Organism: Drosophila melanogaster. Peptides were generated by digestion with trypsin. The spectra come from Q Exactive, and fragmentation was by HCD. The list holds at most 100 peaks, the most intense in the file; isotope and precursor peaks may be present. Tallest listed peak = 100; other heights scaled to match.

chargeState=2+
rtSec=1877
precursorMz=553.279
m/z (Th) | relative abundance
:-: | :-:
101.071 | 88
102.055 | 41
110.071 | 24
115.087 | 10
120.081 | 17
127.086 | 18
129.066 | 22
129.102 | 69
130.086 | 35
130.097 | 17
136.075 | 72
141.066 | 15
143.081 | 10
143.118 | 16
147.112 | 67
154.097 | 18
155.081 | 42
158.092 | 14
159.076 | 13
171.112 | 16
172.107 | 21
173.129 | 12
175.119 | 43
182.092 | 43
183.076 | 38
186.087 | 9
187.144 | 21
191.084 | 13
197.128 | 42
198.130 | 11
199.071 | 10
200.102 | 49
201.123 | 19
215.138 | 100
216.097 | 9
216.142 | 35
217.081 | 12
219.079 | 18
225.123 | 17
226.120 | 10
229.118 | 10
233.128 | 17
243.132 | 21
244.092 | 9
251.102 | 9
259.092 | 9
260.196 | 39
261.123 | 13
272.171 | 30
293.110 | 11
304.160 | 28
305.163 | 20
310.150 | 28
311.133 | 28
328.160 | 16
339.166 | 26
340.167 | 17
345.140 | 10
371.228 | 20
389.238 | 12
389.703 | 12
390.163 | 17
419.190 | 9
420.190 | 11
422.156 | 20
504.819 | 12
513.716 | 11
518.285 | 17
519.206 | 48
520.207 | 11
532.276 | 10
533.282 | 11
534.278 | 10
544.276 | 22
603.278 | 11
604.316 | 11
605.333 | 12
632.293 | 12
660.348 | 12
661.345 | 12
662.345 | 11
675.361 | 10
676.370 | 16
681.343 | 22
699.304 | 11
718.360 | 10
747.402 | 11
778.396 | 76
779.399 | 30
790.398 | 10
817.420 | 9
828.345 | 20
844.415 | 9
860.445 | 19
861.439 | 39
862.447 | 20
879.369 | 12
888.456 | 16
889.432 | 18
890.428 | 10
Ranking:
1) QAQPYEEIK (confidence 99%)
PTMs: none
Chemical formula: C49H76N12O17
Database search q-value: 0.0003
Protein's organism: Drosophila melanogaster
Precursor neutral mass: 1104.543 Da
Order taken from the database: Q1-A2
Fragment annotation:
101.071 a1+
102.055 imm. E
129.102 y1-H2O+
130.086 y1-NH3+
136.075 imm. Y
147.112 y1+
172.107 a2+
182.092 b2-H2O+
183.076 b2-NH3+
200.102 b2+
260.196 y2+
310.150 b3-H2O+
311.133 b3-NH3+
328.160 b3+
371.228 y3-H2O+
389.238 y3+
389.703 y6++
390.163 internal PYE
422.156 internal YEE
518.285 y4+
519.206 internal PYEE
520.207 internal PYEE iso1
544.276 p-H2O++
632.293 internal PYEEI
681.343 y5+
699.304 b6-H2O+
778.396 y6+
779.399 y6+ iso1
828.345 b7-H2O+
889.432 y7-NH3+
890.428 y7-NH3+ iso1